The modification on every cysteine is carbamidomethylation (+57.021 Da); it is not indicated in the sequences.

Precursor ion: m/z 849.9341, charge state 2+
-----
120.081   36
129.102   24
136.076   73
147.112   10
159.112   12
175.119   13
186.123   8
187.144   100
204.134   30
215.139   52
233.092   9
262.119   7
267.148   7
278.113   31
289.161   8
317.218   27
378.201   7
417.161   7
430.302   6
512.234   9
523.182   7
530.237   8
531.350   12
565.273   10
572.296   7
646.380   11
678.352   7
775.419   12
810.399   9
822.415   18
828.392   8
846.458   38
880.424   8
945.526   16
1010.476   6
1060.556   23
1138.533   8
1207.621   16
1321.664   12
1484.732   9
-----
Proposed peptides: {"TLYNFDVAEDTIIGK": 0.99}
Chemical formula: C77H119N17O26
Precursor mass error: +1.4 ppm
Share of listed intensity explained: 79%
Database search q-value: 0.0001
From protein: Cadherin (DPMN_007529, A0A9D4MXI7)
Residues: 1180-1194
Taxon: Dreissena polymorpha
Observed mass: 1697.854 Da
Residues the ladder does not order: T1-L2
Interpreted peaks:
120.081	imm F
129.102	y1-H2O+
136.076	imm Y
147.112	y1+
186.123	y2-H2O+
187.144	a2+
204.134	y2+
215.139	b2+
262.119	internal NF
278.113	internal YN
317.218	y3+
378.201	b3+
417.161	internal AEDT
430.302	y4+
531.350	y5+
646.380	y6+
775.419	y7+
846.458	y8+
945.526	y9+
1060.556	y10+
1207.621	y11+
1321.664	y12+
1484.732	y13+

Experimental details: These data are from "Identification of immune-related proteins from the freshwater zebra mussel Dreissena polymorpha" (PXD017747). Sampled organism(s): Dreissena polymorpha. Protein cleavage by trypsin. Spectra from Q Exactive HF.